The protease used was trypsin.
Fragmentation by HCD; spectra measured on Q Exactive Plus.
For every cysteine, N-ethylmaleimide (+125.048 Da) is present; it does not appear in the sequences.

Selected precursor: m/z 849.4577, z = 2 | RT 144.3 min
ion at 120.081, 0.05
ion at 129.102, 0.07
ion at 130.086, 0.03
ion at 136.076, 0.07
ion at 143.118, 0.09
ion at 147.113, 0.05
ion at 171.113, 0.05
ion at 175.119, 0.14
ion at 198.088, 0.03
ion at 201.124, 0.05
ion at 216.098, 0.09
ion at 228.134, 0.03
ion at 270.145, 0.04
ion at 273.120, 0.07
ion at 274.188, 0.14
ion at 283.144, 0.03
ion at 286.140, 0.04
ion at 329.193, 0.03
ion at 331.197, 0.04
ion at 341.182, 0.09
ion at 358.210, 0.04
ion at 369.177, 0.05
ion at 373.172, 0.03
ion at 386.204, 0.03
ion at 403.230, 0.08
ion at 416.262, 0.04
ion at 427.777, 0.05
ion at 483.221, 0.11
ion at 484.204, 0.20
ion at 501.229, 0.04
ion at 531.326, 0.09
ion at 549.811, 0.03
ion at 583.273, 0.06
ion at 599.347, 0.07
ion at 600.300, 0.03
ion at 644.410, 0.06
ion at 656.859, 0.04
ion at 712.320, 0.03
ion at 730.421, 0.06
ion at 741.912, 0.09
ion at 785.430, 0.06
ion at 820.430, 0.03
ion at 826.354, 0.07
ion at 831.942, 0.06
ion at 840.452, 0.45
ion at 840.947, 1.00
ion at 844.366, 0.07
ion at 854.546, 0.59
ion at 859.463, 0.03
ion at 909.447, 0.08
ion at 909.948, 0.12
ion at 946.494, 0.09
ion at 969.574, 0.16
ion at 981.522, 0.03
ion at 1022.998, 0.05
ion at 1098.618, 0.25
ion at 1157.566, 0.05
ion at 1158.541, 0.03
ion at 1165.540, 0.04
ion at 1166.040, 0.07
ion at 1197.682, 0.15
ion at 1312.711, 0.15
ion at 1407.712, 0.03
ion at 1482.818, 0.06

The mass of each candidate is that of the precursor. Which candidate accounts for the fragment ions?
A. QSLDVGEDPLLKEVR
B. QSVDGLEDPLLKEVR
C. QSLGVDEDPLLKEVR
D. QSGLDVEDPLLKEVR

Which one? D, QSGLDVEDPLLKEVR.

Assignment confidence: 0.99
Peak assignments:
143.118: int. GL-CO
171.113: int. GL
175.119: y1
198.088: b2-H2O
216.098: b2
273.120: b3
274.188: y2
286.140: int. GLD
358.210: a4
369.177: b4-NH3
373.172: int. SGLD
386.204: b4
403.230: y3
427.777: y7(2+)
483.221: b5-H2O
484.204: b5-NH3
501.229: b5
531.326: y4
549.811: y9(2+)
583.273: b6-NH3
599.347: y10(2+)
600.300: b6
644.410: y5
656.859: y11(2+)
712.320: b7-NH3
741.912: y13(2+)
785.430: y14(2+)
826.354: b8-H2O
840.452: precursor-H2O(2+)
840.947: precursor-NH3(2+)
844.366: b8
854.546: y7
969.574: y8
1098.618: y9
1197.682: y10
1312.711: y11
1407.712: b13-NH3
1482.818: y13